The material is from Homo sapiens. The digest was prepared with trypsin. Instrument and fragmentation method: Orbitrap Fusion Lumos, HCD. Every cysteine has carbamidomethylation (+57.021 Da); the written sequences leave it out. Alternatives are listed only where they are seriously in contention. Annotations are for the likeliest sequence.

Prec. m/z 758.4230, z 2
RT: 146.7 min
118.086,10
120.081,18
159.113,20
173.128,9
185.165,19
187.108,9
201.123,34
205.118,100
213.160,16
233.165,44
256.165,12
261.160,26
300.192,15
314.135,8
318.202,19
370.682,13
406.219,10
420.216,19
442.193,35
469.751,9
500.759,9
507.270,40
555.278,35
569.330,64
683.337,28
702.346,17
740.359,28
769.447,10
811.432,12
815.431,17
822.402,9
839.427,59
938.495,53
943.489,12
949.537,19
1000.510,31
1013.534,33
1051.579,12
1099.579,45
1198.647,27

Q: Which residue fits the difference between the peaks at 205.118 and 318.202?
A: Here the gap is 113.084, a match for leucine or isoleucine (L/I) with its residue mass of 113.084.

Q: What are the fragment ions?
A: 118.086 y1 | 120.081 F immonium | 187.108 y2-H2O | 205.118 y2 | 233.165 a2 | 256.165 internal GVV | 261.160 b2 | 300.192 y3-H2O | 314.135 internal PSE | 318.202 y3 | 442.193 internal PSEQ | 555.278 internal PSEQI | 683.337 internal PSEQIQ | 702.346 b6 | 815.431 b7 | 943.489 b8 | 1000.510 b9 | 1099.579 b10 | 1198.647 b11

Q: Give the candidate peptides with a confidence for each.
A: FLPSEQIQGVVISV (prob. 0.99)

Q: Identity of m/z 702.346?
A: m/z 702.346 is b6: the first 6 residues (FLPSEQ), charge 1+.

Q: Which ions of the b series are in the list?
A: b2, b6, b7, b8, b9, b10 and b11.

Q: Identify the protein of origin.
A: Cartilage intermediate layer protein 1 (CILP, O75339), residues 764 to 777.